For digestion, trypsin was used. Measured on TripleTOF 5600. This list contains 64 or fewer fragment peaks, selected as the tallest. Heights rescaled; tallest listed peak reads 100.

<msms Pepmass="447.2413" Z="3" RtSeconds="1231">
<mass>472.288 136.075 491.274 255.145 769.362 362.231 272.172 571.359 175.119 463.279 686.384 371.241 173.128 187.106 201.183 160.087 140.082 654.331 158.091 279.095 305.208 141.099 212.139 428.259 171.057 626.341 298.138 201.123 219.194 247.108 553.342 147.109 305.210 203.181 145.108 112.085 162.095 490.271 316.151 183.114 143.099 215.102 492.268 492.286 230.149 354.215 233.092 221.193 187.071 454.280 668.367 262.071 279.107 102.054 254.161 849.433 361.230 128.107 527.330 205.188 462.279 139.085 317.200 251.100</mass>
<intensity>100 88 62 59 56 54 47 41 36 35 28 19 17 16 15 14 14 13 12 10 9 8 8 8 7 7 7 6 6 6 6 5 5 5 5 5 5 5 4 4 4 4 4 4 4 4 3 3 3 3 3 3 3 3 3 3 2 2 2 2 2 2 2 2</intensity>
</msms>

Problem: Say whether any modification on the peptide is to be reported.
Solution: Modified: yes (an iTRAQ 8-plex tag on the N-terminus).

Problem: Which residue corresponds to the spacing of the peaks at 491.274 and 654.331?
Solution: The separation is 163.057, consistent with tyrosine (Y) at residue mass 163.063.

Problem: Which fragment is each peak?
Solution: 175.119 -> y1 +R, 272.172 -> y2 +P, 371.241 -> y3 +V, 472.288 -> y4 +T, 571.359 -> y5 +V, 686.384 -> y6 +D, 849.433 -> y7 +Y, 362.231 -> b1 +[iTRAQ8plex]-G, 491.274 -> b2 +E, 654.331 -> b3 +Y, 769.362 -> b4 +D, 158.091 -> y1-NH3, 254.161 -> y2-H2O, 255.145 -> y2-NH3, 354.215 -> y3-NH3, 454.280 -> y4-H2O, 553.342 -> y5-H2O, 668.367 -> y6-H2O, 463.279 -> a2, 626.341 -> a3, 173.128 -> internal VT-CO, 183.114 -> internal VT-H2O, 187.106 -> internal DV-CO, 201.123 -> internal VT, 215.102 -> internal DV, 251.100 -> internal YD-CO, 279.095 -> internal YD, 298.138 -> internal DVT-H2O, 316.151 -> internal DVT, 102.054 -> immonium E, 136.075 -> immonium Y, 305.210 -> whole tag

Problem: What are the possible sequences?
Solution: [iTRAQ8plex]-GEYDVTVPR
Confidence in the match: 0.99